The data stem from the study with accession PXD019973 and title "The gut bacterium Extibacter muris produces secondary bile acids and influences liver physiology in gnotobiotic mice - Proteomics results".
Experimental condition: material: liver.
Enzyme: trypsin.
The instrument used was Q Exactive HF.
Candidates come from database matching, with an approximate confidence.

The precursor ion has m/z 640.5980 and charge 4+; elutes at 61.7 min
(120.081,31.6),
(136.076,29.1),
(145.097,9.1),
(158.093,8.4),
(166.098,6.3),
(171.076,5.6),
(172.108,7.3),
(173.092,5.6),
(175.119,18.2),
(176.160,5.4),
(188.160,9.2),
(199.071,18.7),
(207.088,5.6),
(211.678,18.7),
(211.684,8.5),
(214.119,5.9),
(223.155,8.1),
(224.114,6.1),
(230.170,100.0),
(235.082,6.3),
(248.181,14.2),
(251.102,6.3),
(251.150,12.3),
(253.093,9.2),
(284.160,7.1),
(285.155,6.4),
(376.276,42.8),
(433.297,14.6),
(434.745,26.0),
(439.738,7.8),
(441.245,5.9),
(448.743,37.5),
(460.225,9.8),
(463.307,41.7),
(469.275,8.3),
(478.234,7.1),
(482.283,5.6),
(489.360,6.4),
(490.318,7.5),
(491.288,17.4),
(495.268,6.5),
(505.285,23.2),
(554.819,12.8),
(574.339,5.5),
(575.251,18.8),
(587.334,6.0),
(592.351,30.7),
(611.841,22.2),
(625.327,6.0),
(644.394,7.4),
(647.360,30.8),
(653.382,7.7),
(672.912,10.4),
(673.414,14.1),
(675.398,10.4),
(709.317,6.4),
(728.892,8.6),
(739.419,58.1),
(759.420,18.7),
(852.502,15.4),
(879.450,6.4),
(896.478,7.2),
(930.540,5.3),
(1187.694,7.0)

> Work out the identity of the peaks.
ion	m/z
y1 +K(tmt)	376.276
y2 +S	463.307
y3 +E	592.351
y4 +F	739.419
y5 +L	852.502
b2 +TA	173.092
b4 +NK(tmt)	644.394
b5 +D	759.420
b6 +H	896.478
b6++	448.743
b7++ +L	505.285
b8++ +V	554.819
b9++ +N	611.841
b10++ +A	647.360
b11++ +Y	728.892
y2-H2O++	223.155
y3-H2O	574.339
y8-NH3++	625.327
b6-NH3	879.450
b6-H2O++	439.738
a2	145.097
internal VN	214.119
internal HL	251.150
internal DH	253.093
internal VNA	285.155
internal NK(tmt)D	587.334
immonium F	120.081
immonium Y	136.076
cleaved tag	230.170

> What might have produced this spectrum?
TANK(tmt)DHLVNAYNHLFESK(tmt)
Match confidence: very high, 99%

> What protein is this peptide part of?
Peptidyl-prolyl cis-trans isomerase FKBP3 (Fkbp3, Q62446), residues 53 to 70.

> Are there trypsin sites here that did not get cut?
The number of missed sites is 1: after K4.